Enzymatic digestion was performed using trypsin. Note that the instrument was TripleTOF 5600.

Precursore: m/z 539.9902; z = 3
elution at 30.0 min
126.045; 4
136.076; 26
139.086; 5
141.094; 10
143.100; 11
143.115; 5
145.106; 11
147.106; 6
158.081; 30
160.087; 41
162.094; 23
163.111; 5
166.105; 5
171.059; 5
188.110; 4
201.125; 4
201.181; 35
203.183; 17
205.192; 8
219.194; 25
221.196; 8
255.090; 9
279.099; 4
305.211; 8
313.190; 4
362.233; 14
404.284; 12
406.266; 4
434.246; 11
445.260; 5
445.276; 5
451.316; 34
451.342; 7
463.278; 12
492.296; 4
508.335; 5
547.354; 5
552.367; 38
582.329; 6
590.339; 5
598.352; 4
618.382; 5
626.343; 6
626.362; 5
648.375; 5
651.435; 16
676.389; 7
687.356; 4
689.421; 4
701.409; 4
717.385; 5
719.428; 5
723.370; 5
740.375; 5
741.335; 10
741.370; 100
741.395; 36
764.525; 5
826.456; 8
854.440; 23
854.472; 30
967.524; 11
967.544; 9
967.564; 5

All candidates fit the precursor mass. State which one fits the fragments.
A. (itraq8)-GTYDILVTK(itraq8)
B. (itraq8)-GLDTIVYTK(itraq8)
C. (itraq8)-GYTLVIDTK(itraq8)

A fits best.

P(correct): 99%
Peak identities: 136.076 imm Y | 305.211 whole tag | 362.233 b1 | 445.276 b2-H2O | 451.316 y1 | 463.278 b2 | 552.367 y2 | 598.352 a3 | 626.343 b3 | 651.435 y3 | 723.370 b4-H2O | 741.370 b4 | 764.525 y4 | 826.456 a5 | 854.440 b5 | 967.544 b6